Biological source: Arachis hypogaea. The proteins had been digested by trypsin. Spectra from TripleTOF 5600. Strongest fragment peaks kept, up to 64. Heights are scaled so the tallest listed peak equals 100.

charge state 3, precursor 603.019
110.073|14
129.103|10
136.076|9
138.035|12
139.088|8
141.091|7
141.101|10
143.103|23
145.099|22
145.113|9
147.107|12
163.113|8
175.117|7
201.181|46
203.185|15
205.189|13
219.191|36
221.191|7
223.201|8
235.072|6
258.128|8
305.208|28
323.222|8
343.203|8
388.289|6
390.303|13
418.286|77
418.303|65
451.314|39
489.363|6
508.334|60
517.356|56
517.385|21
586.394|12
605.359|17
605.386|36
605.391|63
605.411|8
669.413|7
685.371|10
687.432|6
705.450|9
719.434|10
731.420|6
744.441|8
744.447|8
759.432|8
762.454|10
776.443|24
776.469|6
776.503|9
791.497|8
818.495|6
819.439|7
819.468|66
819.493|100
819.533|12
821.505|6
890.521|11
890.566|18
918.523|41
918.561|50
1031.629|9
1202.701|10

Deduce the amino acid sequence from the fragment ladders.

Precursor neutral mass is 1806.035 Da (m/z 603.019, charge state 3+).

y series, read from the C-terminus, starting from water plus a proton (19.018):
y1 451.314: +432.296 = K(+304.21)
y2 508.334: +57.020 = G
y3 605.391: +97.057 = P
y4 719.434: +114.043 = N
y5 776.469: +57.035 = G
Going from the last y ion to the whole peptide (MH+): 1030.57 = a stretch that the mass alone does not identify

b series, reading in from the N-terminus, initial value a proton (1.007):
b1 418.303: +417.296 = L/I with the terminal +304.21
b2 517.356: +99.053 = V
b4 705.450: +188.094 = perhaps S + T (order unknown)
b5 762.454: +57.004 = G
b6 819.493: +57.039 = G
b7 918.561: +99.068 = V
b8 1031.629: +113.068 = L/I
b10 1202.701: +171.072 = perhaps G + N (order unknown)
What is left from the last b ion to MH+ less water: 586.33 = a stretch that the mass alone does not identify

Putting the steps together: (+304.21)-LV<188.094>GGVLGNPGK(+304.21). This is not a full sequence. Each L may be isoleucine.

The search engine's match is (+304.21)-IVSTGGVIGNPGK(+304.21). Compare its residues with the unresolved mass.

ST accounts for the 188.094 gap (calc. 188.080).
Calculated mass 1806.082 Da; observed 1806.035 Da.

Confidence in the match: secure
What each peak is:
451.31	y1
508.33	y2
605.39	y3
719.43	y4
776.47	y5
418.30	b1
517.36	b2
705.45	b4
762.45	b5
819.49	b6
918.56	b7
1031.63	b8
1202.70	b10
759.43	y5-17
586.39	b3-18
687.43	b4-18
744.45	b5-18
390.30	a1
489.36	a2